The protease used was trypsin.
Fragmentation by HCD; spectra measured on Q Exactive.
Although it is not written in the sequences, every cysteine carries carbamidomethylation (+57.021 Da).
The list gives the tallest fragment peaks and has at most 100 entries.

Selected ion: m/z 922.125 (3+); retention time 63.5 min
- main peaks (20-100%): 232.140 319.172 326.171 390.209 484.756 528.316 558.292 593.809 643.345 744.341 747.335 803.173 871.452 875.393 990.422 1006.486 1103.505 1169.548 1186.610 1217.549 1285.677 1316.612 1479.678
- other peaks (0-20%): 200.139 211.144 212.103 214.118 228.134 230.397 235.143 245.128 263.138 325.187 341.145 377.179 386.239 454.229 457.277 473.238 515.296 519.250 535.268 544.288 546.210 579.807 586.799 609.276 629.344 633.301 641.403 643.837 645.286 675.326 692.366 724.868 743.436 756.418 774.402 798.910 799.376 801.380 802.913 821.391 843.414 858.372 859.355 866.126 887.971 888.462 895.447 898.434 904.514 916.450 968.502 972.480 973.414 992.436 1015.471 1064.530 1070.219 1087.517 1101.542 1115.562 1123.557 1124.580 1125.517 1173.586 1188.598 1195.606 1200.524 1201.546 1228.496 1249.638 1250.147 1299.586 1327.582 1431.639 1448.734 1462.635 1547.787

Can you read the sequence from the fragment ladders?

The precursor appears at m/z 922.125 with charge 3+; its neutral mass is 2763.353 Da.

y series, C-terminal end first, starting from the mass of water plus a proton (19.018):
y2 232.140: +213.122 = maybe G + R, or N + V; order not shown
y3 319.172: +87.032 = S
y4 390.209: +71.037 = A
y5 519.250: +129.041 = E
y6 633.301: +114.051 = N
y7 747.335: +114.034 = N
y8 875.393: +128.058 = Q
y9 990.422: +115.029 = D
y10 1103.505: +113.083 = L/I
y11 1217.549: +114.044 = N
y12 1316.612: +99.063 = V
y13 1479.678: +163.066 = Y
Last y ion to MH+: 1284.68 = a gap of unknown composition

The b series goes from the N-terminus, and its starting value is a proton (1.007):
b(n) 386.239: +385.232 = a gap of unknown composition
b(n) 457.277: +71.038 = A
b(n) 528.316: +71.039 = A
b(n) 641.403: +113.087 = L/I
b(n) 756.418: +115.015 = D
b(n) 871.452: +115.034 = D
b(n) 968.502: +97.050 = P
b(n) 1115.562: +147.060 = F
b(n) 1186.610: +71.048 = A
b(n) 1285.677: +99.067 = V
b(n) 1448.734: +163.057 = Y
b(n) 1547.787: +99.053 = V

Combined: <gap 385.232>AALDDPFAVYVNLDQNNEAS<gap 213.122>. These steps give only the mass of each gap. Leu and Ile weigh the same, so both are written L.

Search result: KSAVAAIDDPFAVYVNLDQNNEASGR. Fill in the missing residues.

- KSAV: calculated 385.233, observed 385.232
- GR: calculated 213.123, observed 213.122
Calculated mass 2763.346 Da; observed 2763.353 Da.

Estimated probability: 99%
Marked peaks:
y2 232.140
y3 319.172
y4 390.209
y5 519.250
y6 633.301
y7 747.335
y8 875.393
y9 990.422
y10 1103.505
y11 1217.549
y11++ 609.276
y12 1316.612
y13 1479.678
b4 386.239
b5 457.277
b6 528.316
b7 641.403
b8 756.418
b9 871.452
b10 968.502
b10++ 484.756
b11 1115.562
b11++ 558.292
b12 1186.610
b12++ 593.809
b13 1285.677
b13++ 643.345
b14 1448.734
b14++ 724.868
b15 1547.787
b15++ 774.402
b17++ 887.971
b21++ 1123.557
y8-NH3 858.372
y11-NH3 1200.524
y12-NH3 1299.586
y13-NH3 1462.635
precursor-NH3+++ 916.450
int. NL-CO 200.139
int. VN 214.118
int. NL 228.134
int. VY-CO 235.143
int. PF 245.128
int. VY 263.138
int. YVN 377.179